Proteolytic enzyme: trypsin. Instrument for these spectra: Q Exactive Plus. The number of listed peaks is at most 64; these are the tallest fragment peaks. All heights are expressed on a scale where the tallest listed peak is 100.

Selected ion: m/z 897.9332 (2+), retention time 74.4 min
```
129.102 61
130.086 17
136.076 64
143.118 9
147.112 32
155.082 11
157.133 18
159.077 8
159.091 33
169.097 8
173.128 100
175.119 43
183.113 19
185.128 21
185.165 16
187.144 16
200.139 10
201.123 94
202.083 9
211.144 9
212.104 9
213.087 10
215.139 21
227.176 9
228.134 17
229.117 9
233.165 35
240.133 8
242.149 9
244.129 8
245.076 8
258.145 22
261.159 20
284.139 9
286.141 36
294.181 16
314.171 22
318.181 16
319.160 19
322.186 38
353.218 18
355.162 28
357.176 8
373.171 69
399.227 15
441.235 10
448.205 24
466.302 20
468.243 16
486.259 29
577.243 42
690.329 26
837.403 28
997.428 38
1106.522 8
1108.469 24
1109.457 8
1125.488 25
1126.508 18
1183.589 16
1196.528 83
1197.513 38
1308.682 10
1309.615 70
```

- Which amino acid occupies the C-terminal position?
  Lysine (K).

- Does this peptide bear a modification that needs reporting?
  Yes. Modification entry: carbamidomethylation on C9.

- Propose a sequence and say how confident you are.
  SLGDILAQC(cam)FIEEGDK
How sure: secure

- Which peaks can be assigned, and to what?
  y1-H2O: 129.10
y1-NH3: 130.09
y1: 147.11
int. LA-CO: 157.13
a2: 173.13
b2-H2O: 183.11
int. LA: 185.13
b2: 201.12
int. IL: 227.18
int. DI: 229.12
int. FI-CO: 233.17
b3-H2O: 240.13
y2-H2O: 244.13
b3: 258.15
int. FI: 261.16
int. LGD: 286.14
y3: 319.16
b4-H2O: 355.16
b4: 373.17
int. LGDI: 399.23
y4: 448.21
b5-H2O: 468.24
b5: 486.26
y5: 577.24
y6: 690.33
y7: 837.40
y8: 997.43
y9-NH3: 1108.47
y9: 1125.49
y10: 1196.53
y11: 1309.62

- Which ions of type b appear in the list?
  b2, b3, b4 and b5.

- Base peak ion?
  mz=173.128; ion=a2; description=the first 2 residues (SL), charge 1+, minus CO

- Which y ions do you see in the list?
  y1, y3, y4, y5, y6, y7, y8, y9, y10 and y11.